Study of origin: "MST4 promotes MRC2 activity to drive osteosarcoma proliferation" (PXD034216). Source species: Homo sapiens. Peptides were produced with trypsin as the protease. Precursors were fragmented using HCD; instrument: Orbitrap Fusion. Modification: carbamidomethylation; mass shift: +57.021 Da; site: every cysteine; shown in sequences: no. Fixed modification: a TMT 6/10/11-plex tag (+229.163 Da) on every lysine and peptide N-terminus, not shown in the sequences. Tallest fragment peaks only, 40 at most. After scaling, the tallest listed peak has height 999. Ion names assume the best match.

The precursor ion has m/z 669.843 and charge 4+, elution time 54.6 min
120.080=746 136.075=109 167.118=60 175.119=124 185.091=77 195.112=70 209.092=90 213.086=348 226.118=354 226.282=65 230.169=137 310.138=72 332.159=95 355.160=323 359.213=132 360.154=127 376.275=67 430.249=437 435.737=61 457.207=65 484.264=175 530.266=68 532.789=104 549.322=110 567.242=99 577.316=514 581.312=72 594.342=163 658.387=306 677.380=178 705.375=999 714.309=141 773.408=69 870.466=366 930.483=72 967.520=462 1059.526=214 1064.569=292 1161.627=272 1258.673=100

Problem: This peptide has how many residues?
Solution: Residue count: 21.

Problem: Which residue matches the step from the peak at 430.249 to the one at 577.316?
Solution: Subtraction gives 147.067, which matches the residue mass of phenylalanine (F) (147.068).

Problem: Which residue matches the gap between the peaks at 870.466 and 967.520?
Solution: gap=97.054; residue=proline (P); residue mass=97.053

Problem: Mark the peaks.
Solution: 120.080: imm F; 167.118: int. PP-28; 175.119: y1; 185.091: int. PD-28; 195.112: int. PP; 213.086: int. PD; 226.118: int. QP; 230.169: intact tag; 310.138: int. PPD; 355.160: int. PQE; 359.213: b1; 360.154: int. PDF; 430.249: b2; 435.737: y7^2; 457.207: int. PDFP; 484.264: y8^2; 532.789: y9^2; 549.322: a3; 567.242: int. PQEPD; 577.316: b3; 581.312: y10^2; 658.387: y5; 677.380: a4; 705.375: b4; 714.309: int. PQEPDF; 773.408: y6; 870.466: y7; 930.483: b6; 967.520: y8; 1059.526: b7; 1064.569: y9; 1161.627: y10; 1258.673: y11

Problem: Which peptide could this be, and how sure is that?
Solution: EAFQPQEPDFPPPPPDLEQLR
Estimated confidence: 0.99
Lower-ranked matches: none in contention

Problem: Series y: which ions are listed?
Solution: y1, y5, y6, y7, y8, y9, y10 and y11.

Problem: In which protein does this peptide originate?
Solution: Vinculin (VCL, P18206), residues 833 to 853.

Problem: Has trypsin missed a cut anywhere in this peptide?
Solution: Missed sites: 0.